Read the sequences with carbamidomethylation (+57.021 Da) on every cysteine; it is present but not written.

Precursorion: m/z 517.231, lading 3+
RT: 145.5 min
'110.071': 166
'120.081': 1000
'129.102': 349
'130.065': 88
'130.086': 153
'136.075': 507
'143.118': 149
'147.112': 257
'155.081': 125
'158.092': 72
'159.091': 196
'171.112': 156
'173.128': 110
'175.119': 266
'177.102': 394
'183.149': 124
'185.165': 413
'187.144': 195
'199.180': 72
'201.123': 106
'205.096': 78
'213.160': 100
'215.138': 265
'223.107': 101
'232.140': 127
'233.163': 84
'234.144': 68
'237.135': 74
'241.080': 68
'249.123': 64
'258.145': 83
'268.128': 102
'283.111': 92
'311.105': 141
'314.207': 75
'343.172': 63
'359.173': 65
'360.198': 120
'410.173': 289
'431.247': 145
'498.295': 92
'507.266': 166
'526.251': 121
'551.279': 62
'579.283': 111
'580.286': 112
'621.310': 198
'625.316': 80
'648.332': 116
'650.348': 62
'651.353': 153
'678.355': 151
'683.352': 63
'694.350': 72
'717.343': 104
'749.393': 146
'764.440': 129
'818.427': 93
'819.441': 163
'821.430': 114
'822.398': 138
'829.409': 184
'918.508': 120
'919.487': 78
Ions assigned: 175.119 [y1]; 232.140 [y2]; 360.198 [y3]; 507.266 [y4]; 621.310 [y5]; 311.105 [b2]; 410.173 [b3]; 158.092 [y1-17]; 343.172 [y3-17]; 283.111 [a2]; 120.081 [immonium F]; 136.075 [immonium Y]
Putative peptide: M(+15.99)YVFDQENFQGR
Chance of being right: 99%
Modifications: oxidation on M1
Chemical formula: C68H96N18O22S
Bond coverage: 7 of 11
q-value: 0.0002

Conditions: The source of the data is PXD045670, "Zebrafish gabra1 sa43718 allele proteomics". organism=Danio rerio. Recorded for this sample: material: whole brain homogenate. The protein sample was treated with trypsin for digestion. Instrument used: Q Exactive.